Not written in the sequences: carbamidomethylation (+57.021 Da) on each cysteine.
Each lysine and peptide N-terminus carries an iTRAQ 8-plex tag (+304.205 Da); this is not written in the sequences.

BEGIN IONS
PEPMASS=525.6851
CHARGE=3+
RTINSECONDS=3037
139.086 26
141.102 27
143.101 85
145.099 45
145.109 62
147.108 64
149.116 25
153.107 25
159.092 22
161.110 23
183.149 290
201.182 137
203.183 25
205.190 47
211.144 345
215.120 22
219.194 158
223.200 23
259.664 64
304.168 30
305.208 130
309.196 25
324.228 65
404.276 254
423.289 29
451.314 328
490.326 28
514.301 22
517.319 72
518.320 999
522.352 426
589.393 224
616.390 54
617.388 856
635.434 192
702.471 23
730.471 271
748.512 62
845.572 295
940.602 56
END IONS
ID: VNIVPILAK (outside chance); or VNIVPLIAK (outside chance); or VNVIPILAK (outside chance)
Precursor neutral mass: 1574.033 Da
Annotation under the best match: 451.314 is y_1; 522.352 is y_2; 635.434 is y_3; 748.512 is y_4; 845.572 is y_5; 423.289 is y_5(2+); 404.276 is b_1; 518.320 is b_2; 730.471 is b_4; 940.602 is b_6; 490.326 is a_2; 702.471 is a_4; 183.149 is PI-CO internal; 211.144 is PI internal; 324.228 is PIL internal; 305.208 is intact tag

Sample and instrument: Peptides were produced with trypsin as the protease. MS used: Q Exactive.